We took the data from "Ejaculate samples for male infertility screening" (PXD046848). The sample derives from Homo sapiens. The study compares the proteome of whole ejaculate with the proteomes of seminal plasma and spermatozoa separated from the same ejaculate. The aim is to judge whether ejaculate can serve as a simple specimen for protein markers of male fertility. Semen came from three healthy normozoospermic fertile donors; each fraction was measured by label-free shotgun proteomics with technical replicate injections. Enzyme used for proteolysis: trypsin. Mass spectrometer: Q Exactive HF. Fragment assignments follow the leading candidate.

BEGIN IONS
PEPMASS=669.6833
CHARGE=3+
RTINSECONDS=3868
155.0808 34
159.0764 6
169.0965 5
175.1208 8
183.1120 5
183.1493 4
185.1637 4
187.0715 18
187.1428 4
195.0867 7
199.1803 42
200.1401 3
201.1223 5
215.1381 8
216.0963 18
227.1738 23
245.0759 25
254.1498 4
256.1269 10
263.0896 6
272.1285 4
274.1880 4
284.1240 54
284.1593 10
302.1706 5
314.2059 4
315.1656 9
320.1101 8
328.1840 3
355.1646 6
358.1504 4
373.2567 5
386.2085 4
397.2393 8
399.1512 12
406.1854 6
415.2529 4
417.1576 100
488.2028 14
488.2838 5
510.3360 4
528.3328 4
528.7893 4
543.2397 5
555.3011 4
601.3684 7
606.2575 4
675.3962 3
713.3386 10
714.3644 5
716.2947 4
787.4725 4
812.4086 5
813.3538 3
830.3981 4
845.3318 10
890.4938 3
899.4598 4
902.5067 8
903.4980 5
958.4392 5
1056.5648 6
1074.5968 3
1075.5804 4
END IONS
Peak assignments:
263.09: y2
320.11: y3
417.16: y4
488.20: y5
227.17: b2
314.21: b3
415.25: b4
528.33: b5
675.40: b6
890.49: b8
245.08: y2-H2O
399.15: y4-H2O
397.24: b4-H2O
510.34: b5-H2O
1074.60: b10-H2O
1075.58: b10-NH3
199.18: a2
155.08: internal PG
159.08: internal GE-CO
169.10: internal AP
183.11: internal LS-H2O
187.07: internal GE
187.14: internal TL-CO
201.12: internal LS
215.14: internal TL
216.10: internal NT
284.12: internal PGE
284.16: internal LST-H2O
302.17: internal LST
315.17: internal SQV
Peptide: LLSTLFNTTTISQVAPGED (firm, 99%)
Modified residues: none; Elemental formula: C88H143N21O32; Calculated monoisotopic mass: 2006.0208 Da; Precursor error: +3.6 ppm; Intensity explained: 72%; Observed mass: 2006.028 Da; Stretches of unproven order: N7-T8, T9-V14, E18-D19